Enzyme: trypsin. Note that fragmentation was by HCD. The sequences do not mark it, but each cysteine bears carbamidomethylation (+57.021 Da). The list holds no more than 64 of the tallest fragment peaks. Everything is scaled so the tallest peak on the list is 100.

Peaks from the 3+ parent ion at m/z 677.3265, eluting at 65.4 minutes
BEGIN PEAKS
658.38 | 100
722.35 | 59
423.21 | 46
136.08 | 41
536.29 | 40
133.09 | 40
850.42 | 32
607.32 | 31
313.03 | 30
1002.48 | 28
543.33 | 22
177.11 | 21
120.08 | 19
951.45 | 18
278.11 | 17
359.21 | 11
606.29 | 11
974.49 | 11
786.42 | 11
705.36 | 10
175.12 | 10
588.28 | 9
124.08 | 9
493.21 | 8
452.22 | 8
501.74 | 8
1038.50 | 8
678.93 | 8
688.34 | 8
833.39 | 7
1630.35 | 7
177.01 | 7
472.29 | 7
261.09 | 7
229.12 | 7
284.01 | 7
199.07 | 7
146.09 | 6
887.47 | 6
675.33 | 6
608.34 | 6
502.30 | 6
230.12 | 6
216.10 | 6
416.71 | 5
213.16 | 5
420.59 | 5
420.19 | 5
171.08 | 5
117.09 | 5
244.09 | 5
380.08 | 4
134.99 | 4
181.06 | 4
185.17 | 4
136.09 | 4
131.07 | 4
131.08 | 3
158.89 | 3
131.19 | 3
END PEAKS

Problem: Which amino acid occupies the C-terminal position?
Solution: R = arginine.

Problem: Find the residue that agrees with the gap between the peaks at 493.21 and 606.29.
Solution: Spacing 113.08 -> leucine or isoleucine (L/I), residue mass 113.08.

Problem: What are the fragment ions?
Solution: 136.08 = Imm-Y; 175.12 = y1; 185.17 = int(LV-CO); 213.16 = int(LV); 216.10 = int(NT); 229.12 = int(VE); 230.12 = int(TQ); 244.09 = int(QD); 261.09 = b2-NH3; 278.11 = b2; 359.21 = y3-CH4SO; 416.71 = y7-H2O^2+; 423.21 = y3; 493.21 = b4; 536.29 = y4; 543.33 = y5-CH4SO; 588.28 = b5-H2O; 606.29 = b5; 607.32 = y5; 688.34 = b6-NH3; 705.36 = b6; 722.35 = y6; 786.42 = y7-CH4SO; 833.39 = y7-NH3; 850.42 = y7; 887.47 = y8-CH4SO; 951.45 = y8; 1038.50 = y9

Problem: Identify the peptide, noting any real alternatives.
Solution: YNNTLVESASTQDALTM(ox)R, probability 0.99